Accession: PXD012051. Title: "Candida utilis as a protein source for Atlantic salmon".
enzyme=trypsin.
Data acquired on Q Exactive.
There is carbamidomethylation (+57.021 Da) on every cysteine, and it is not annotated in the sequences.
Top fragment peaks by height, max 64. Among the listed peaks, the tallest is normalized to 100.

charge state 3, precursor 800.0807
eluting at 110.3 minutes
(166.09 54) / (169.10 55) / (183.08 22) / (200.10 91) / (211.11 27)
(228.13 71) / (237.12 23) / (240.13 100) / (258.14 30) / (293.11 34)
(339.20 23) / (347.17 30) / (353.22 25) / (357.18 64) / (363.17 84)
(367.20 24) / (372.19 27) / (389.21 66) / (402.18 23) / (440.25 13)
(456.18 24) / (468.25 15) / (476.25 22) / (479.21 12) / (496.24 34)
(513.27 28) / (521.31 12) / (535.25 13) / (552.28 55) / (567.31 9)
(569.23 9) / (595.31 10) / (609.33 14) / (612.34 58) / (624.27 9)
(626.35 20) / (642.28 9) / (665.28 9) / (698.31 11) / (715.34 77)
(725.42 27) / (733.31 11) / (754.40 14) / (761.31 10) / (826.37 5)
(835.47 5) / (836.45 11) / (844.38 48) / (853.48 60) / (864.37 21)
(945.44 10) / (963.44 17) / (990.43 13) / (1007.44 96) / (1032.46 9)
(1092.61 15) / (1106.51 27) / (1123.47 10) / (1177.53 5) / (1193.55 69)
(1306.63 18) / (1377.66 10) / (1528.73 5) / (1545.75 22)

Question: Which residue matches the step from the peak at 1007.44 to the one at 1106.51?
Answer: The difference is 99.07, which corresponds to valine (V), residue mass 99.07.

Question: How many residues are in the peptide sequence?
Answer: The peptide has 21 residues.

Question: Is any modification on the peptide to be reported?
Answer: Nope.

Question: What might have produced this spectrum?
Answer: VQEVGVLQPAAISVYEYYNQK
Probability correct: 99%

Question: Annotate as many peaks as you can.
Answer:
169.10 → internal PA
211.11 → b2-NH3+
228.13 → b2+
240.13 → internal PAA
258.14 → y2-NH3+
293.11 → internal YE
339.20 → internal LQP
353.22 → internal PAAI
357.18 → b3+
372.19 → y3-NH3+
389.21 → y3+
440.25 → internal PAAIS
456.18 → internal YEY
479.21 → internal SVYE
496.24 → b5-NH3+
513.27 → b5+
535.25 → y4-NH3+
552.28 → y4+
569.23 → internal YYNQ
595.31 → b6-NH3+
612.34 → b6+
698.31 → y5-NH3+
715.34 → y5+
725.42 → b7+
826.37 → y6-H2O+
835.47 → b8-H2O+
836.45 → b8-NH3+
844.38 → y6+
853.48 → b8+
990.43 → y7-NH3+
1007.44 → y7+
1092.61 → b11+
1106.51 → y8+
1193.55 → y9+
1306.63 → y10+
1377.66 → y11+
1528.73 → y13-NH3+
1545.75 → y13+

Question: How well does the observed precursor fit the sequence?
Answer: Calculation gives m/z 800.0812, hence an error of -0.6 ppm.

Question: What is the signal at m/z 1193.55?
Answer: Ion y9+ is the peak at m/z 1193.55: the last 9 residues (SVYEYYNQK), charge 1+.

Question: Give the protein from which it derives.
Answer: Complement C3 (LOC106595495, A0A1S3QRL5), residues 1466 to 1486; number of other genes with the same peptide: 3.

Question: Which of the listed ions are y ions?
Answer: y3, y4, y5, y6, y7, y8, y9, y10, y11 and y13.